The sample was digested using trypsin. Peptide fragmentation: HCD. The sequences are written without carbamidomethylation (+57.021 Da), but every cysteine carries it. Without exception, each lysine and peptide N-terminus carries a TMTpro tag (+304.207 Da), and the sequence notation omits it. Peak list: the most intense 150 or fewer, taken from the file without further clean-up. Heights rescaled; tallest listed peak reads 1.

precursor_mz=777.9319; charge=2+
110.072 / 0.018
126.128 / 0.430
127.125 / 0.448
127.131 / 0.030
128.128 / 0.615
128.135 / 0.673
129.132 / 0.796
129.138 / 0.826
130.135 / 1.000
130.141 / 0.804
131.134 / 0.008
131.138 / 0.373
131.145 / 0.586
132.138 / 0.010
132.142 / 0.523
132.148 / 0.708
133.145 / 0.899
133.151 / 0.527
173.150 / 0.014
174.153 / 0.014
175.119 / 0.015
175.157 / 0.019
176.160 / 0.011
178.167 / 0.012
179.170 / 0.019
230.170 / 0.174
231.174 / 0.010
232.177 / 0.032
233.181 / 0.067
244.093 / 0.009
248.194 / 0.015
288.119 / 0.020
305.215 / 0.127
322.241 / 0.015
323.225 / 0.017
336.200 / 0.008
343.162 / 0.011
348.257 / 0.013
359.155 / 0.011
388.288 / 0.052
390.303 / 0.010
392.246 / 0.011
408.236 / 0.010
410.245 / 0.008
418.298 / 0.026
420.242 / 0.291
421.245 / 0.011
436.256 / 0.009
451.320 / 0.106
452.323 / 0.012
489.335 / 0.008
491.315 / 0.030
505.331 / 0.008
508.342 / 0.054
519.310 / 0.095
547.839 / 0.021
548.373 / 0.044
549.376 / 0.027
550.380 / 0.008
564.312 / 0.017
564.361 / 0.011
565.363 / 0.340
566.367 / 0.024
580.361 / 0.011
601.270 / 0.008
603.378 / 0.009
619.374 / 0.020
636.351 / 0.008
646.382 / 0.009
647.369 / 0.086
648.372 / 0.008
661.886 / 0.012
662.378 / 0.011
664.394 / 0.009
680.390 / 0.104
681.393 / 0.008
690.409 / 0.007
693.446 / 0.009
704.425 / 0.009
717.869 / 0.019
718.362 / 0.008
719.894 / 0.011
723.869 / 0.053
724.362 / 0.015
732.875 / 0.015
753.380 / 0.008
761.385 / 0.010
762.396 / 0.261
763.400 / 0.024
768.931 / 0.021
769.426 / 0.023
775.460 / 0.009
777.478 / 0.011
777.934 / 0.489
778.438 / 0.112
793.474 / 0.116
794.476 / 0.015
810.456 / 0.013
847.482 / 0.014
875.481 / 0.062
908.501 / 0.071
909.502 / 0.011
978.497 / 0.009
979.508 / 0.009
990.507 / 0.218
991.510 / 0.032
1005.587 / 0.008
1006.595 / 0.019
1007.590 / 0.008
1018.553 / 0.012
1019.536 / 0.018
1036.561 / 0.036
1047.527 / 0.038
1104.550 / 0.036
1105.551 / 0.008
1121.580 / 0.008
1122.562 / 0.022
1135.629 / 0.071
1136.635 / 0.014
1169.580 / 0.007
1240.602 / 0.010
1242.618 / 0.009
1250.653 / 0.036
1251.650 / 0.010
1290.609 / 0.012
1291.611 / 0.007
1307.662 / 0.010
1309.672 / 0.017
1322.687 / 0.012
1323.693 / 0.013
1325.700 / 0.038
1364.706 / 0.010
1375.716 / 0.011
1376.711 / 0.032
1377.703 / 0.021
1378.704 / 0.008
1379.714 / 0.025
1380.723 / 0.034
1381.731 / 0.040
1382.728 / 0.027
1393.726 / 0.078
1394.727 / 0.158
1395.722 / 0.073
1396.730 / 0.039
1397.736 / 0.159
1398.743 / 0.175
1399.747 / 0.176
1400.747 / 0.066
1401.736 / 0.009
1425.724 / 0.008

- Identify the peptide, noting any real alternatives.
  DVQDLDGGK [probable, 90%]

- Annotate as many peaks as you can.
    126.128 reporter ion
  127.125 reporter ion
  127.131 reporter ion
  128.128 reporter ion
  128.135 reporter ion
  129.132 reporter ion
  129.138 reporter ion
  130.135 reporter ion
  130.141 reporter ion
  131.134 reporter ion
  131.138 reporter ion
  131.145 reporter ion
  132.138 reporter ion
  132.142 reporter ion
  132.148 reporter ion
  133.145 reporter ion
  133.151 reporter ion
  244.093 internal QD
  305.215 tag ion
  343.162 internal VQD
  392.246 a1
  420.242 b1
  421.245 b1 isotope
  451.320 y1
  452.323 y1 isotope
  491.315 a2
  508.342 y2
  519.310 b2
  565.363 y3
  566.367 y3 isotope
  619.374 a3
  647.369 b3
  648.372 b3 isotope
  662.378 y4-18
  680.390 y4
  681.393 y4 isotope
  762.396 b4
  763.400 b4 isotope
  768.931 parent-18^2
  769.426 parent-17^2
  775.460 y5-18
  777.934 parent^2
  778.438 parent^2 isotope
  793.474 y5
  794.476 y5 isotope
  847.482 a5
  875.481 b5
  908.501 y6
  909.502 y6 isotope
  990.507 b6
  991.510 b6 isotope
  1018.553 y7-18
  1019.536 y7-17
  1036.561 y7
  1047.527 b7
  1104.550 b8
  1105.551 b8 isotope
  1135.629 y8
  1136.635 y8 isotope

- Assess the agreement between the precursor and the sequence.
  The mass error is -3.5 ppm, as the calculated m/z is 777.9346.